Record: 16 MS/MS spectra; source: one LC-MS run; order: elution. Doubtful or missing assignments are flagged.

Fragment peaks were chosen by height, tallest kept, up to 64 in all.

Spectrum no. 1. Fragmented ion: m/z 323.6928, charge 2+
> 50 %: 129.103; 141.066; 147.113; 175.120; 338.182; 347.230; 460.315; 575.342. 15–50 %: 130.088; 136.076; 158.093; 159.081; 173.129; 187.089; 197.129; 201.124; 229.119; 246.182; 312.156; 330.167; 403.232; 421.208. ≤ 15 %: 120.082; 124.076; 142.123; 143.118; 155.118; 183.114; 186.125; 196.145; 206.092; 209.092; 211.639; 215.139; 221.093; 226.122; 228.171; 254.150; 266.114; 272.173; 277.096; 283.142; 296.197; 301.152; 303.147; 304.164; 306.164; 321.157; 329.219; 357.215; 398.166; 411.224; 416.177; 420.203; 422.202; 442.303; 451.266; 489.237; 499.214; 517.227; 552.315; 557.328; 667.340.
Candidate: unknown

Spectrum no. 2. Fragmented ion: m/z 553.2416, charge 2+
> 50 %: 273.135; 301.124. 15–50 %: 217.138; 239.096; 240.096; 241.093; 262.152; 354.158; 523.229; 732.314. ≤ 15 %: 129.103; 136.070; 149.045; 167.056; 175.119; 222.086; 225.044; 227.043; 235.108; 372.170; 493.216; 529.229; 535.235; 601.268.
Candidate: no peptide assigned

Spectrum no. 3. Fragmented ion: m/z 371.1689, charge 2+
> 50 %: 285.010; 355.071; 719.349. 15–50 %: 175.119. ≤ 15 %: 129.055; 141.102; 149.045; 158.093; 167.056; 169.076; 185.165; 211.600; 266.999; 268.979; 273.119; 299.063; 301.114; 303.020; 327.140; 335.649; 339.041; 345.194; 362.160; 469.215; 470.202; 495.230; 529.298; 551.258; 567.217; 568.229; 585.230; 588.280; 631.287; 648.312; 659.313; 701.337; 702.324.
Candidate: not identified

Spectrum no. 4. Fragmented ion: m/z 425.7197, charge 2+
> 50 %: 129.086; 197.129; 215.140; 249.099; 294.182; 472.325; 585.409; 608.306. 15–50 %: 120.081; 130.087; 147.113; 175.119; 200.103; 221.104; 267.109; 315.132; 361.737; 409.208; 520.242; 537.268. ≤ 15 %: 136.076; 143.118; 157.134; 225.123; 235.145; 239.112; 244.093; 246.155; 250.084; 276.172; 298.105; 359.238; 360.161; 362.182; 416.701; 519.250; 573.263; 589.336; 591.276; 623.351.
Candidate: none found

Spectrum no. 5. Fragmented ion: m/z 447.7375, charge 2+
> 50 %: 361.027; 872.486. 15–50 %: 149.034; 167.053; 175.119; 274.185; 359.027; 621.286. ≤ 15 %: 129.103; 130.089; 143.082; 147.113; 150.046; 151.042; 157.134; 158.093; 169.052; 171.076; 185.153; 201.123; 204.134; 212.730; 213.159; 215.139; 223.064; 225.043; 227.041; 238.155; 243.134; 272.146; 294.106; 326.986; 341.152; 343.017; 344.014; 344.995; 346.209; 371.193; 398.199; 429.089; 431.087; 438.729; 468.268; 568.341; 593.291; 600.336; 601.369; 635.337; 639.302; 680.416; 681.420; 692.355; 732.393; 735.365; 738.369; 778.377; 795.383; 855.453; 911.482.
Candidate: no confident match

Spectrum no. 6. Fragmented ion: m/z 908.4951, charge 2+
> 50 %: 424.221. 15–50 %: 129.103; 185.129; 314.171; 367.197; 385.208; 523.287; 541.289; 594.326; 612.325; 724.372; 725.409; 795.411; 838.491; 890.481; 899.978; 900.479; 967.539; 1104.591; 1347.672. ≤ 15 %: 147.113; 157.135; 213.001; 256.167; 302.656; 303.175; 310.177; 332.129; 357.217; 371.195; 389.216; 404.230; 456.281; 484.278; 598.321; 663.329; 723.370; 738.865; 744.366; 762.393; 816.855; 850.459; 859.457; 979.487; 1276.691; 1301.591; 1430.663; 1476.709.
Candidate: not identified
Part of the spectrum fits: VKLENEHEIIAHTAGR/2 at m/z 908.99, with y3 303.175, y6 612.325, y7 725.409, y8 838.491, b8 979.487, y10 1104.591, b11 1276.691, y12 1347.672

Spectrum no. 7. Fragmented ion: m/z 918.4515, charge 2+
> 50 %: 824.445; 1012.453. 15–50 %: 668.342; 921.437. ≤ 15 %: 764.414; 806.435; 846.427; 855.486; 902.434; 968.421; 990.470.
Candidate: unidentified

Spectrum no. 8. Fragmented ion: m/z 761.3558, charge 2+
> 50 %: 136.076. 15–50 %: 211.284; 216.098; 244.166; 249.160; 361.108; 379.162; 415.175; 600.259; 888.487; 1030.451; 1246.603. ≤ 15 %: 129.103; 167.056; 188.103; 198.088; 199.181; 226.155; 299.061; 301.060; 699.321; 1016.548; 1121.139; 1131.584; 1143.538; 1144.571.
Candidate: unassigned

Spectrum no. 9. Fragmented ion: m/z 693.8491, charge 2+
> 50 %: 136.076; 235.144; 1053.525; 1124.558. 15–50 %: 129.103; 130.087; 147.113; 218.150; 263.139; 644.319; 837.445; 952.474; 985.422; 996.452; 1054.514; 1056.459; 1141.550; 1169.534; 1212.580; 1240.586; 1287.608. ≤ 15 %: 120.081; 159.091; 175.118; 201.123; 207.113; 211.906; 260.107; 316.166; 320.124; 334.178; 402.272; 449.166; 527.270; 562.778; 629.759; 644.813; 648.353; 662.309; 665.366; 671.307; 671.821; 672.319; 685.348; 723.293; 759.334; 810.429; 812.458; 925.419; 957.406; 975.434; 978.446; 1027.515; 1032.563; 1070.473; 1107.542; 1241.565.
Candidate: unassigned

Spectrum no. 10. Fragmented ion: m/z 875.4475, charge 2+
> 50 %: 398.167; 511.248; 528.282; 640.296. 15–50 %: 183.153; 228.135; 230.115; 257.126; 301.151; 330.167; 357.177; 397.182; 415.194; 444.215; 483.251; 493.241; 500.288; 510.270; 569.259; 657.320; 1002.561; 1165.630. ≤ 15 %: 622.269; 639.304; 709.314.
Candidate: not identified

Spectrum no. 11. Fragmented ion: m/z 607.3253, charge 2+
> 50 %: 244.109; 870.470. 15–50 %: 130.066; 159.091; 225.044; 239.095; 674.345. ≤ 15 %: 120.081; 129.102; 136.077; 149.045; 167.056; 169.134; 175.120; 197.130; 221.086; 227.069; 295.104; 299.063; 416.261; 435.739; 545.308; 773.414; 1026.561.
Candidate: not identified

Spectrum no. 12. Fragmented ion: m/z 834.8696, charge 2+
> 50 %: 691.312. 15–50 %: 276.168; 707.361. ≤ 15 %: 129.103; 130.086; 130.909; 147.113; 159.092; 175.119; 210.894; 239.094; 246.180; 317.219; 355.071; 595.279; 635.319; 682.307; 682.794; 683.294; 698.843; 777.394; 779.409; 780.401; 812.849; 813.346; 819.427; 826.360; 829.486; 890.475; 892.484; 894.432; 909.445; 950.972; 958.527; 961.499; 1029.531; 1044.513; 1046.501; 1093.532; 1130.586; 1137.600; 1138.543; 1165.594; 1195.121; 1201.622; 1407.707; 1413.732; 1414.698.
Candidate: unknown
Part of the spectrum fits: AALPDATHLALGFDTR/2 at m/z 834.94, with y1 175.119, y2 276.168, y5 595.279, b8 777.394, y7 779.409, b9 890.475, y8 892.484

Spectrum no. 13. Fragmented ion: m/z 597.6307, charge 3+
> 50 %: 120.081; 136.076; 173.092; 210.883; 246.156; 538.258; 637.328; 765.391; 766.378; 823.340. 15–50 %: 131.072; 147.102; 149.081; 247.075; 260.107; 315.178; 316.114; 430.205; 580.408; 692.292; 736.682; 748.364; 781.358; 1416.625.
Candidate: KDFLFDPYQVYEAR (good)
Formula: C85H119N19O24; Monoisotopic mass: 1789.8675 Da; From protein: Indole-3-glycerol phosphate synthase (trpC, Q57CZ8); Protein positions: 122-135
Labelled peaks:
120.081,imm F
136.076,imm Y
246.156,y2
538.258,y4
637.328,y5
748.364,b6-18
765.391,y6
766.378,b6

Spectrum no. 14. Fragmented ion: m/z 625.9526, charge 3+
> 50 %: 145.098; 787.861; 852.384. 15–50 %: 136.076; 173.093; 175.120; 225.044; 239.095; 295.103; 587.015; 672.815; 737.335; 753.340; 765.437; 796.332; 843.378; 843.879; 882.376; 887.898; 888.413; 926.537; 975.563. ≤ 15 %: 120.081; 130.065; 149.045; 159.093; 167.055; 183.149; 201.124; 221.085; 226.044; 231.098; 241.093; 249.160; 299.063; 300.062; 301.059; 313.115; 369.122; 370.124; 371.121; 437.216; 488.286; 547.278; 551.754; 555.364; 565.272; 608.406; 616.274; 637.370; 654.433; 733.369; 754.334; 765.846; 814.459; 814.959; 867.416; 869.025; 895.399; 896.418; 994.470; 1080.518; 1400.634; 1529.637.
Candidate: no reliable match

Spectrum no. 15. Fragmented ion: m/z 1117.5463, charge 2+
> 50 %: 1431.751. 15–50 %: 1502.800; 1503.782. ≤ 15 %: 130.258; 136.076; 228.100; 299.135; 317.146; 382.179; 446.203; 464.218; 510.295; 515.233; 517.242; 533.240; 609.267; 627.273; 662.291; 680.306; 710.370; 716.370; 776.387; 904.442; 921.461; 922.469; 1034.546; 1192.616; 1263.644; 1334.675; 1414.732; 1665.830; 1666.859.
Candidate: unassigned

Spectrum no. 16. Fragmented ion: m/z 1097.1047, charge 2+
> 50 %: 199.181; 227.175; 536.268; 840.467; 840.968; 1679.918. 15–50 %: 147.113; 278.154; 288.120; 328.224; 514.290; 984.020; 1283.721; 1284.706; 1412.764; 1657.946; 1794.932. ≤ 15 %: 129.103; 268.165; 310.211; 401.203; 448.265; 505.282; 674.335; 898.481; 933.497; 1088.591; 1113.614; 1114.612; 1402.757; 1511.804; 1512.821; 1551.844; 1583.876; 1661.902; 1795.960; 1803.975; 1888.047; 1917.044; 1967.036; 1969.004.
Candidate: none found

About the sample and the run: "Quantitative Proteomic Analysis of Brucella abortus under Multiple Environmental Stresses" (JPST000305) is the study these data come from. Sample from Brucella abortus. Brucella abortus was exposed for 3 h to seven single stresses (serum, nutrient starvation, acid/heat/salt/osmotic, peroxide/nitric oxide, oxygen deficiency, iron limitation, polymyxin B) and a combined multi-stress, then compared with a control grown in tryptic soy broth. Label-free proteomics quantified the proteome changes, with two biological and two technical replicates per condition. Experimental condition: strain: 104-M; material: cells. Digestion enzyme: trypsin. The instrument in this experiment was Q Exactive.